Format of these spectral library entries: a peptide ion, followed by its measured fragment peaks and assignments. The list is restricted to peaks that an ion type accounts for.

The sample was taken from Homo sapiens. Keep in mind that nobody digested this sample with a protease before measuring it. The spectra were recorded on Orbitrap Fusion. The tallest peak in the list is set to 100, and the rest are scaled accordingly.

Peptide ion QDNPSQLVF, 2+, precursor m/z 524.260
101.07	24	a1
120.08	100	Imm-F
166.09	41	y1
216.10	8	a2
244.09	9	b2
265.16	12	y2
295.14	11	internal-PSQ-18
313.15	32	internal-PSQ
341.11	13	b3-17
358.14	34	b3
426.23	11	internal-PSQL
438.16	7	b4-17
542.22	9	b5
652.27	64	b6-18
670.28	60	b6
766.34	28	b7-17
783.36	21	b7
ID confidence: almost certain, 99%

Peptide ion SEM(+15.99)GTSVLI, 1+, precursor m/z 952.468
189.09	15	a2
217.08	27	b2
245.19	24	y2
300.12	16	b3-64
364.12	79	b3
393.14	21	a4
403.13	24	b4-18
421.14	38	b4
458.19	45	b5-64
494.19	13	a5
504.18	100	b5-18
522.19	59	b5
545.22	35	b6-64
591.21	74	b6-18
609.22	31	b6
680.29	17	a7
690.28	72	b7-18
708.29	13	b7
757.37	28	b8-64
803.36	13	b8-18
ID confidence: almost certain, 99%